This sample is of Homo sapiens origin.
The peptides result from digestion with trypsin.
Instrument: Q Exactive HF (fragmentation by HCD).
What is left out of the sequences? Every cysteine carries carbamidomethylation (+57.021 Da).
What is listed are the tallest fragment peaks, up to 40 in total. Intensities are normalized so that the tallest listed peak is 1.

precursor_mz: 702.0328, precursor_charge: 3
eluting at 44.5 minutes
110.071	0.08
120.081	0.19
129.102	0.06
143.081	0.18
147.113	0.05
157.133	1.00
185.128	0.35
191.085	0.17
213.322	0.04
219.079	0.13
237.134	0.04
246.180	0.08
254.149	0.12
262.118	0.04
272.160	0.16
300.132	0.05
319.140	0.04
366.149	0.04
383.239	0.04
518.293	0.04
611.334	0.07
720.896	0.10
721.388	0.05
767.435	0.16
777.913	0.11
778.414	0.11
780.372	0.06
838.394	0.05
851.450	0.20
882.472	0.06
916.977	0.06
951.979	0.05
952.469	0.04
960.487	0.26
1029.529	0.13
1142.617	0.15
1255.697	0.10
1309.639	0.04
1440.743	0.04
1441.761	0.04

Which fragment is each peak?
147.11 is y1, 246.18 is y2, 383.24 is y3, 611.33 is y5, 767.44 is y6, 882.47 is y7, 1029.53 is y8, 1142.62 is y9, 1255.70 is y10, 720.90 is y12(2+), 777.91 is y13(2+), 851.45 is y14(2+), 916.98 is y15(2+), 960.49 is y16(2+), 185.13 is b2, 272.16 is b3, 129.10 is y1-18, 951.98 is y16-17(2+), 254.15 is b3-18, 157.13 is a2, 191.09 is int SM-28, 219.08 is int SM, 237.13 is int HV, 262.12 is int FN, 300.13 is int NGQ, 319.14 is int FNG, 366.15 is int SMF, 110.07 is imm(H), 120.08 is imm(F), 778.41 is y13(2+) M+1

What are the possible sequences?
AISMFNGQLLFDRPMHVK
Match probability: 99%

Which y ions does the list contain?
y1, y2, y3, y5, y6, y7, y8, y9, y10, y12, y13, y14, y15 and y16.

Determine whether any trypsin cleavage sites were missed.
No missed cleavages.

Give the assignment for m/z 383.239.
The signal at m/z 383.239 is annotated y3: the last 3 residues (HVK), charge 1+.